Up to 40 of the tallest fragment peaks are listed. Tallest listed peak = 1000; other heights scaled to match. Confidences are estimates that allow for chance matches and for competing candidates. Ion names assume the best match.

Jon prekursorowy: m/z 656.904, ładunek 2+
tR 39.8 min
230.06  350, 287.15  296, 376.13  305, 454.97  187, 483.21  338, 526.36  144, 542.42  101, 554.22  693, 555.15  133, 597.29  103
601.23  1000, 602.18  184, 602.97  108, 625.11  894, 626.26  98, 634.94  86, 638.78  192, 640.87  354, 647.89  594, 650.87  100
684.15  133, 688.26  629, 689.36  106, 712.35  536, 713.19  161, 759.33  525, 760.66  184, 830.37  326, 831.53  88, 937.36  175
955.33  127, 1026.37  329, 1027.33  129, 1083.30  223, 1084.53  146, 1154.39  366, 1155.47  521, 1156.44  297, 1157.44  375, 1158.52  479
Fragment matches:
mz,ion
601.23,y(3)
554.22,b(4)
688.26,y(4)
647.89,parent-H2O++
712.35,b(6)
759.33,y(5)
483.21,b(3)
1026.37,y(8)
830.37,y(6)
376.13,y(1)
287.15,b(1)
602.18,y(3) iso1
937.36,b(8)
713.19,b(6) iso1
555.15,b(4) iso1
1027.33,y(8) iso1
689.36,y(4) iso1
597.29,a(5)
831.53,y(6) iso1
First choice: (+229.16)-GPVAASPQK(+229.16) (prob. 0.99)
Mods: a TMT 6/10/11-plex tag on the N-terminus and a TMT 6/10/11-plex tag on K9
Chemical formula: C53[13C]8H103N13[15N]2O16
Monoisotopic mass: 1311.7916 Da
Intensity explained: 55%
Bonds covered: 6 of 8
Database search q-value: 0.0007
From protein: A-kinase anchor protein 5 (Akap5, D3YVF0)
Location: 17-25
Species: Mus musculus
Precursor neutral mass: 1311.793 Da

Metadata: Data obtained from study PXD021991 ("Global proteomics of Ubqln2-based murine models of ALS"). The study covers Homo sapiens and Mus musculus. Digest: trypsin. Frag. method: CID. Low-resolution MS/MS; allow 0.5 m/z on fragment masses.